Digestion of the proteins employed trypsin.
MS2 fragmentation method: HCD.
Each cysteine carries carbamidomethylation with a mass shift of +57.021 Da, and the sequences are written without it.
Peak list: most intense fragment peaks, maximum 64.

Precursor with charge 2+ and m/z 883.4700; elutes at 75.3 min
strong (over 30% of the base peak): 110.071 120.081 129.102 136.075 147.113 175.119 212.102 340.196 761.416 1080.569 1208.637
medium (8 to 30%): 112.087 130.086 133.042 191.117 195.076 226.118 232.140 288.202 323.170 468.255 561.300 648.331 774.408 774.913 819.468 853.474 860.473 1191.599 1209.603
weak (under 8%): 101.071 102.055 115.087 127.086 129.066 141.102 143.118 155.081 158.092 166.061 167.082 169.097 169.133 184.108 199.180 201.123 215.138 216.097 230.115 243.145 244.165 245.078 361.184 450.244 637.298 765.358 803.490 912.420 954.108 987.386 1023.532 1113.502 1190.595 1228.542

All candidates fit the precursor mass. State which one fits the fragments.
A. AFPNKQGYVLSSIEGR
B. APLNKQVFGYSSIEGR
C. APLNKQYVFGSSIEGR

A, that is, AFPNKQGYVLSSIEGR.

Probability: 0.99
Annotated peaks:
101.071	Imm-Q
102.055	Imm-E
112.087	Imm-R-NH3
120.081	Imm-F
136.075	Imm-Y
158.092	y1-NH3
175.119	y1
184.108	internal PN-CO
191.117	a2
201.123	internal LS
212.102	internal PN
232.140	y2
243.145	internal NK
340.196	internal PNK
361.184	y3
468.255	internal PNKQ
561.300	y5
648.331	y6
761.416	y7
774.408	y14 2+
774.913	y14 2+ isotope
860.473	y8
1023.532	y9
1080.569	y10
1190.595	y11-H2O
1191.599	y11-NH3
1208.637	y11